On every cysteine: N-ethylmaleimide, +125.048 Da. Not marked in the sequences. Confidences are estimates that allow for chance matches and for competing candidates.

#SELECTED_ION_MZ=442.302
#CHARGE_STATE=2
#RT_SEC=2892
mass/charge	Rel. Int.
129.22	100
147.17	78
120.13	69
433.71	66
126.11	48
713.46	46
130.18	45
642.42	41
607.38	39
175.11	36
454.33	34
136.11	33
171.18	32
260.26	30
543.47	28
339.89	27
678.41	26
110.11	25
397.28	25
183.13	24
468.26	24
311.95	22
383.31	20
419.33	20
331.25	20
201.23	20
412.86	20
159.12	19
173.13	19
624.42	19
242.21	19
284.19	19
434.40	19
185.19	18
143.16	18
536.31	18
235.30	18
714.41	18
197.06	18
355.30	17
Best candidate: [+42.0106]-KAVLVALK [0.90]
Molecular formula: C42H78N10O10
Theoretical neutral mass: 882.5902 Da
Matched intensity: 49%
Protein match: Valine--tRNA ligase (VARS1, P26640)
Species: Homo sapiens
Observed mass: 882.589 Da
Stretches of unproven order: none
Fragment matches:
ion	m/z
y1-18	129.22
a1	143.16
y1	147.17
b1	171.18
b2	242.21
y2	260.26
y3	331.25
prec-18(2+)	433.71
b4	454.33
b5-17	536.31
y5	543.47
b6-17	607.38
b6	624.42
y6	642.42
y7	713.46
y7 iso1	714.41

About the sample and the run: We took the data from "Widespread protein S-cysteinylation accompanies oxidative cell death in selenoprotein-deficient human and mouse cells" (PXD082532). The study's record names Homo sapiens and Mus musculus. Recorded for this sample: extract: in-gel tryptic digest. Protein digestion was performed with trypsin. Instrument used: Orbitrap Fusion Lumos. Fragmentation used: HCD. Fragment m/z values are accurate only to about 0.5.